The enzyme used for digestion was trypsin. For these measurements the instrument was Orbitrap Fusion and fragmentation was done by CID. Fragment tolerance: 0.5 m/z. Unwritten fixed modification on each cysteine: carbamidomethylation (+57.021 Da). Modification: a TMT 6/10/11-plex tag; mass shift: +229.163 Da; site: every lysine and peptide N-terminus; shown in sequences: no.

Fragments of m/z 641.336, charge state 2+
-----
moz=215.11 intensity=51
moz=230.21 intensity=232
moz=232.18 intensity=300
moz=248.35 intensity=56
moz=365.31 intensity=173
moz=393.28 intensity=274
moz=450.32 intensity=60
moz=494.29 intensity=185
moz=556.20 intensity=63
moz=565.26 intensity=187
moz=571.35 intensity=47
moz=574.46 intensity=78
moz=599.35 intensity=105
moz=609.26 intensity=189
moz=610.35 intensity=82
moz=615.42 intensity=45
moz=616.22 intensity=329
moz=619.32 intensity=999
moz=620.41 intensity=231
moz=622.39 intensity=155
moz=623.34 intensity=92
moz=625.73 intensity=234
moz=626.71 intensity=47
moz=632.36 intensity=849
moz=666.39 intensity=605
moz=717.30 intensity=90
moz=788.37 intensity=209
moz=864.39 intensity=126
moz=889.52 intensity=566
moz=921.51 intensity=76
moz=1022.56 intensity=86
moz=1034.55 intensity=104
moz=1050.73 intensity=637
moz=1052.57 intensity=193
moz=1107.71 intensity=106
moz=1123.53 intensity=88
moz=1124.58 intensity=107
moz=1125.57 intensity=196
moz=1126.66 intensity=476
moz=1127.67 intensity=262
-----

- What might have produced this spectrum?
  YTATPTGEGR (prob. 0.99)

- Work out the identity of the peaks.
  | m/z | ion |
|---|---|
| 215.11 | y2-17 |
| 232.18 | y2 |
| 365.31 | a1 |
| 393.28 | b1 |
| 494.29 | b2 |
| 565.26 | b3 |
| 599.35 | y6-17 |
| 616.22 | y6 |
| 632.36 | precursor-18^2 |
| 666.39 | b4 |
| 717.30 | y7 |
| 788.37 | y8 |
| 864.39 | b6 |
| 889.52 | y9 |
| 921.51 | b7 |
| 1022.56 | a8 |
| 1050.73 | b8 |
| 1107.71 | b9 |